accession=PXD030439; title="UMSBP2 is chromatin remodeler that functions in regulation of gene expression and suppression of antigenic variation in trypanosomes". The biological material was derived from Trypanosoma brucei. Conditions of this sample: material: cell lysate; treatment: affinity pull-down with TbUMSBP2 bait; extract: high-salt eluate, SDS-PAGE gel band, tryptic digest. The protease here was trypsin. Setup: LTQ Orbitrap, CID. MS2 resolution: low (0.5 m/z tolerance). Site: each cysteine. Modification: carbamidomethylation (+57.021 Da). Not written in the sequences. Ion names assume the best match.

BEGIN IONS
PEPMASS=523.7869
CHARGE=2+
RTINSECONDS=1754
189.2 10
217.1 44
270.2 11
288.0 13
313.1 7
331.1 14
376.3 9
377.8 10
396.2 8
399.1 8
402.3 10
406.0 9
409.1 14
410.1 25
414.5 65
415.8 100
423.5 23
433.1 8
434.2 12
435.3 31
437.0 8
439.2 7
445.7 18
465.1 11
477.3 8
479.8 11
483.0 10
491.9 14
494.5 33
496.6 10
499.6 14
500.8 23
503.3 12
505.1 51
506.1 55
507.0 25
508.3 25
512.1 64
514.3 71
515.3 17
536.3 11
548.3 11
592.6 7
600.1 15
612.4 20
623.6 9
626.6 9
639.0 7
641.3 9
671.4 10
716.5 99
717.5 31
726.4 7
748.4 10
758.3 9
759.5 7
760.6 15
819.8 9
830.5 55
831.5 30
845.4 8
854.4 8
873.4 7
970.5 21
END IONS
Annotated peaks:
m/z 435.3: y3
m/z 548.3: y4
m/z 716.5: y6
m/z 830.5: y7
m/z 415.8: y7²⁺
m/z 217.1: b2
m/z 331.1: b3
m/z 612.4: b6
m/z 270.2: y2-H2O
m/z 313.1: b3-H2O
m/z 410.1: b4-H2O
m/z 854.4: b8-H2O
m/z 189.2: a2
m/z 514.3: parent-H2O²⁺
m/z 717.5: y6 13C
m/z 831.5: y7 13C
Suggested sequence: SENPALFIR
Chance of being right: 0.99
Precursor mass error: +3.4 ppm; Bonds covered: 4 of 8; Source protein: Coatomer subunit gamma (Tb11.01.3740, Q382Z1); Precursor neutral mass: 1045.559 Da; Residues the ladder does not order: S1-E2, P4-A5, F7-R9